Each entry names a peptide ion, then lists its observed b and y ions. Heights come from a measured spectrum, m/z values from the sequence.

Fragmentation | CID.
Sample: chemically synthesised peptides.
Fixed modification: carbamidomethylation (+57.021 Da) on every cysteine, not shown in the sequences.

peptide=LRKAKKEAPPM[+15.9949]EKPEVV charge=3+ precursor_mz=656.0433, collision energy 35
217.155,1 (y2) / 363.261,2 (b6 2+)
427.782,2 (b7 2+) / 443.250,4 (y4)
463.301,16 (b8 2+) / 472.742,4 (y8 2+)
511.827,15 (b9 2+) / 521.268,30 (y9 2+)
556.786,3 (y10 2+) / 560.353,2 (b10 2+)
571.345,4 (y5) / 597.419,10 (b5)
621.308,5 (y11 2+) / 633.871,100 (b11 2+)
698.392,6 (b12 2+) / 725.514,3 (b6)
749.403,1 (y13 2+) / 762.440,15 (b13 2+)
810.966,2 (b14 2+) / 848.969,3 (y15 2+)
854.557,5 (b7) / 875.488,5 (b15 2+)
925.022,3 (b16 2+) / 925.594,22 (b8)
927.019,14 (y16 2+) / 944.476,6 (y8)
1041.529,5 (y9)